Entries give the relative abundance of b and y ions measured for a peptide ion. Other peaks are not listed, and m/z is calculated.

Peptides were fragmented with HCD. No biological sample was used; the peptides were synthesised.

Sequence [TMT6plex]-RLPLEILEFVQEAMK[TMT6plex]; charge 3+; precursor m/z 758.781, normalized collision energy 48
> 254.162	20 y2 2+
> 298.708	40 b3 2+
> 355.250	80 b4 2+
> 376.276	500 y1
> 386.271	180 b1
> 419.771	999 b5 2+
> 476.313	300 b6 2+
> 499.355	70 b2
> 507.316	200 y2
> 532.855	270 b7 2+
> 578.353	290 y3
> 597.376	300 b8 2+
> 707.396	140 y4
> 709.492	50 b4
> 835.455	50 y5
> 838.535	400 b5
> 951.619	100 b6
> 1064.703	40 b7
> 1193.745	80 b8

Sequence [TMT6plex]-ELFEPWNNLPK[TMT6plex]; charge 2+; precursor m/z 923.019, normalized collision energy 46
> 359.213	999 b1
> 376.276	200 y1
> 472.297	629 b2
> 473.328	649 y2
> 586.413	40 y3
> 619.365	380 b3
> 700.456	20 y4
> 748.408	390 b4
> 814.498	20 y5
> 845.461	60 b5
> 1031.540	10 b6
> 1145.583	10 b7

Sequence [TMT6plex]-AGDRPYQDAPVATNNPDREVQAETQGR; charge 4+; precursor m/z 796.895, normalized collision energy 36
> 175.119	100 y1
> 232.140	40 y2
> 301.207	20 b1
> 315.182	140 b4 2+
> 358.229	10 b2
> 360.199	20 y3
> 445.240	20 b6 2+
> 461.247	180 y4
> 473.256	150 b3
> 509.269	50 b7 2+
> 566.783	999 b8 2+
> 587.302	430 y10 2+
> 590.289	40 y5
> 602.301	200 b9 2+
> 629.357	20 b4
> 650.828	60 b10 2+
> 661.326	120 y6
> 693.342	90 y12 2+
> 700.362	160 b11 2+
> 723.349	50 y20 3+
> 735.881	140 b12 2+
> 750.363	40 y13 2+
> 766.375	50 b19 3+
> 786.404	220 b13 2+
> 789.385	110 y7
> 799.398	50 b20 3+
> 807.385	30 y14 2+
> 842.084	100 b21 3+
> 843.426	120 b14 2+
> 852.741	10 y23 3+
> 857.909	70 y15 2+
> 865.763	70 b22 3+
> 888.453	110 y8
> 889.473	30 b6
> 893.427	160 y16 2+
> 900.447	160 b15 2+
> 904.774	120 y24 3+
> 908.777	180 b23 3+
> 942.460	40 b24 3+
> 942.962	60 y17 2+
> 943.117	20 y25 3+
> 948.974	10 b16 2+
> 962.124	50 y26 3+
> 985.146	20 b25 3+
> 991.488	460 y18 2+
> 1004.153	80 b26 3+
> 1006.487	120 b17 2+
> 1017.496	100 y9
> 1027.006	659 y19 2+
> 1084.538	110 b18 2+
> 1132.558	60 b8
> 1148.549	50 y21 2+
> 1149.059	40 b19 2+
> 1173.597	30 y10
> 1198.593	10 b20 2+
> 1203.596	30 b9
> 1230.081	20 y22 2+
> 1262.623	10 b21 2+
> 1278.607	100 y23 2+
> 1399.717	10 b11
> 1470.754	10 b12

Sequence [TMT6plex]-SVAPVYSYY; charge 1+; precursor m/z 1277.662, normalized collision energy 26
> 317.202	80 b1
> 345.145	20 y2
> 416.271	290 b2
> 487.308	999 b3
> 584.361	80 b4
> 595.240	40 y4
> 683.429	559 b5
> 791.361	250 y6
> 846.492	509 b6
> 862.398	100 y7
> 933.524	420 b7
> 961.467	10 y8
> 1096.588	260 b8

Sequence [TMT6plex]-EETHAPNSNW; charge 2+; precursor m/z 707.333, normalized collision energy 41
> 205.097	40 y1
> 319.140	20 y2
> 359.213	160 b1
> 399.203	100 b5 2+
> 413.186	70 y7 2+
> 488.255	450 b2
> 504.751	30 b7 2+
> 589.303	999 b3
> 617.268	40 y5
> 726.362	859 b4
> 797.399	400 b5

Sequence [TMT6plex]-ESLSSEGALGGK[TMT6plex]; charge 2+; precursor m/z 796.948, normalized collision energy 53
> 359.213	999 b1
> 376.276	110 y1
> 433.297	100 y2
> 446.245	719 b2
> 490.319	130 y3
> 559.329	200 b3
> 603.403	50 y4
> 646.361	140 b4
> 674.440	10 y5
> 731.461	20 y6
> 733.393	70 b5
> 862.436	60 b6
> 919.457	80 b7
> 990.494	10 b8